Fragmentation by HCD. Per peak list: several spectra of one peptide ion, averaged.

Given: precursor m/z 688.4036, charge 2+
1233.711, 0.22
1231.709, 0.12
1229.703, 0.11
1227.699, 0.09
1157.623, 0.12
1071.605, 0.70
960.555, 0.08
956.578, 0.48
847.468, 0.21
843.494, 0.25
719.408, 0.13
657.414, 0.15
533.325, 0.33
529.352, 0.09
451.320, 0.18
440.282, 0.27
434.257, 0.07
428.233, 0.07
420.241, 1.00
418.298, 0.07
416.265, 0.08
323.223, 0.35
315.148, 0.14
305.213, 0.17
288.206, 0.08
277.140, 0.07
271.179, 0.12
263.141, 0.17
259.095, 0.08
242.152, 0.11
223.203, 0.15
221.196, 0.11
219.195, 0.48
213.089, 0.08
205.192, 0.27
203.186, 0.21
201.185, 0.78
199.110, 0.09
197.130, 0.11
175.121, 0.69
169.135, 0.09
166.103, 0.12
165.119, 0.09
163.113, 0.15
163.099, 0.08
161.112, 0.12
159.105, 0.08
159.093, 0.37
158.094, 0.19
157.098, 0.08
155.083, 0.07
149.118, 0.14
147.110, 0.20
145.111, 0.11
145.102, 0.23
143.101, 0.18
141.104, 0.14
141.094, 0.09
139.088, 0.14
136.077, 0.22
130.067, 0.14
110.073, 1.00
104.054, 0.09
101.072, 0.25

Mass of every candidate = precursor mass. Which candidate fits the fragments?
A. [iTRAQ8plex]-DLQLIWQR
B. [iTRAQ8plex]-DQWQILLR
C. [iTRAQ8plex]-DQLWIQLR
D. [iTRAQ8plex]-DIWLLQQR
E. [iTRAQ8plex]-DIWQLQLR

Best fit: E

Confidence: 0.99
Identified fragments: 101.072 = Q immonium | 158.094 = y1-NH3 | 159.093 = W immonium | 175.121 = y1 | 271.179 = y2-NH3 | 288.206 = y2 | 305.213 = intact tag | 416.265 = y3 | 420.241 = b1 | 428.233 = internal IWQ | 529.352 = y4 | 533.325 = b2 | 657.414 = y5 | 719.408 = b3 | 843.494 = y6 | 847.468 = b4 | 956.578 = y7 | 960.555 = b5